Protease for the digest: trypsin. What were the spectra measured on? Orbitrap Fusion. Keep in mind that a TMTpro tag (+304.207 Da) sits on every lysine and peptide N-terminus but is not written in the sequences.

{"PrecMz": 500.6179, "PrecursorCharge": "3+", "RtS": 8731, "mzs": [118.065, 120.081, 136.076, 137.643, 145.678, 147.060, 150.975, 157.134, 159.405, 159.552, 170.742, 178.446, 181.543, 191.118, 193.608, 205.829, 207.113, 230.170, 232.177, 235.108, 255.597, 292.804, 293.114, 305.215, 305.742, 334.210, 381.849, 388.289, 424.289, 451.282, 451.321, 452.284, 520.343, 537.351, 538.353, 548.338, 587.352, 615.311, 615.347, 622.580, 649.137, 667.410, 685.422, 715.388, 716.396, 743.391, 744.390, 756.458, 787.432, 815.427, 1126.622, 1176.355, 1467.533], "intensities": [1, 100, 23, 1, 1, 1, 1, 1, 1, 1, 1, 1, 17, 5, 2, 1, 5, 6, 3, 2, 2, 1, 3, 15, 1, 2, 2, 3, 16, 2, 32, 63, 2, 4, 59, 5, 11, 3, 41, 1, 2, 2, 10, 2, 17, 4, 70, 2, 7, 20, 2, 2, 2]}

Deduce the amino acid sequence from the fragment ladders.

The precursor has m/z 500.6179 and charge 3+, which gives a neutral mass of 1498.832 Da.

The y ions, taken from the C-terminus, build up from water plus a proton (19.018):
y1 451.321: +432.303 = K(+304.21)
y2 538.353: +87.032 = S
y3 685.422: +147.069 = F
y4 756.458: +71.036 = A
The whole peptide (MH+) lies 743.38 above the last y ion, matching residues not identified by this step

b series, read from the N-terminus, beginning at a proton (1.007):
b1 452.284: +451.277 = F with the terminal +304.21
b2 615.347: +163.063 = Y
b3 744.390: +129.043 = E
b4 815.427: +71.037 = A
Subtracting water and the last b ion from MH+: 666.40 = residues not identified by this step

The match is FYEAFSK (calculated mass 1498.832 Da).

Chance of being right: 0.99
Fragment annotation: 120.08 is imm. F, 136.08 is imm. Y, 207.11 is int. FS-CO, 235.11 is int. FS, 293.11 is int. YE, 305.22 is cleaved tag, 334.21 is y3-H2O++, 424.29 is a1, 451.32 is y1, 452.28 is b1, 520.34 is y2-H2O, 538.35 is y2, 587.35 is a2, 615.35 is b2, 667.41 is y3-H2O, 685.42 is y3, 716.40 is a3, 744.39 is b3, 756.46 is y4, 787.43 is a4, 815.43 is b4